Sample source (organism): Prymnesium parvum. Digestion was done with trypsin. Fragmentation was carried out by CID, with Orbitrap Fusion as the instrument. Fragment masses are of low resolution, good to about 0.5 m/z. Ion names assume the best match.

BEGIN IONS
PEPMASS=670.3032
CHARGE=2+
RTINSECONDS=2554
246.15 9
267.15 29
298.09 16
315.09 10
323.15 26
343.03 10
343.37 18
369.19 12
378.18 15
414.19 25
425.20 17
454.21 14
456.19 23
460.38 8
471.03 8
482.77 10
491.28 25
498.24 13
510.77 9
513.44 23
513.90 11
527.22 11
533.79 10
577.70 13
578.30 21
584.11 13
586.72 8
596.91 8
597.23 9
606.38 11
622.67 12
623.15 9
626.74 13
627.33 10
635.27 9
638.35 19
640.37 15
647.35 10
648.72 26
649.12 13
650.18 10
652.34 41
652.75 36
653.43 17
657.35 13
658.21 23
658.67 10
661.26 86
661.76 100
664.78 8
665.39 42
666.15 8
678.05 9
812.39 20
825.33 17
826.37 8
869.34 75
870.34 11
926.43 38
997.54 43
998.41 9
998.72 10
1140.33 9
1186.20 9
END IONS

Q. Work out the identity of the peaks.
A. {"315.09": "a4+", "343.03": "b4+", "454.21": "b5-NH3+", "471.03": "b5+", "491.28": "y4+", "578.30": "y5+", "647.35": "y6-H2O+ or a7+", "657.35": "b7-H2O+", "658.21": "b7-NH3+", "661.26": "p-H2O++", "665.39": "y6+", "812.39": "y7+", "869.34": "y8+", "870.34": "y8+ iso1", "997.54": "y9+", "998.41": "y9+ iso1"}

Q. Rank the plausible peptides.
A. GPGMQGFSSSTQR (0.99)

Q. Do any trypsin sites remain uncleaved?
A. No missed cleavages.